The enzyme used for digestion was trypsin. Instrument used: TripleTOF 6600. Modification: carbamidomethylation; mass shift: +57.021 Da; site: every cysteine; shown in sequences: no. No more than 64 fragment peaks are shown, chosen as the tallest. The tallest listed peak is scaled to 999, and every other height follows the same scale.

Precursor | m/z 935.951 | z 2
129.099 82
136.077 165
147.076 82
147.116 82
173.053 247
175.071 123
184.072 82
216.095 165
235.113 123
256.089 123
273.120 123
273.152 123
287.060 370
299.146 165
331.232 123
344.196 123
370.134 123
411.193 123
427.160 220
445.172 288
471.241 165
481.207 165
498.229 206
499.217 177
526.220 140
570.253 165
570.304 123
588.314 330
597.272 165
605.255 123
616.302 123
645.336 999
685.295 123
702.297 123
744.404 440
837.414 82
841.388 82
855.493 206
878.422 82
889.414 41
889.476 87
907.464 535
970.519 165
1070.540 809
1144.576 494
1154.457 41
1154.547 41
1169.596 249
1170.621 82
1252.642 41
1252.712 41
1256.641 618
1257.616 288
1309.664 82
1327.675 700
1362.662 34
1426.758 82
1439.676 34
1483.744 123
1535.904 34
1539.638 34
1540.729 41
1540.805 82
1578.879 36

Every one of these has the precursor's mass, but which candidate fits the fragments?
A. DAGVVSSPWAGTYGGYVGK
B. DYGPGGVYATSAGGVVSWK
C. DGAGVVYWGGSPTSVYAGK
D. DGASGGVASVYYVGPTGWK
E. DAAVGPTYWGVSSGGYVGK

DGASGGVASVYYVGPTGWK (D). The number of matched b and y ions is 3 for A, 2 for B, 3 for C, 16 for D and 2 for E.

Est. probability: 99%
Assigned peaks: {"Y immonium": 136.077, "y1": 147.116, "b2": 173.053, "a3": 216.095, "int(GASG)": 273.120, "b5-H2O": 370.134, "b6-H2O": 427.160, "b6": 445.172, "b7-H2O": 526.220, "y5-H2O": 570.304, "y5": 588.314, "b8-H2O": 597.272, "y6": 645.336, "b9": 702.297, "y7": 744.404, "y18²⁺": 878.422, "y8": 907.464, "y9": 1070.540, "y10": 1169.596, "y11": 1256.641, "y12-H2O": 1309.664, "y12": 1327.675, "y13": 1426.758, "y14": 1483.744, "y15": 1540.805}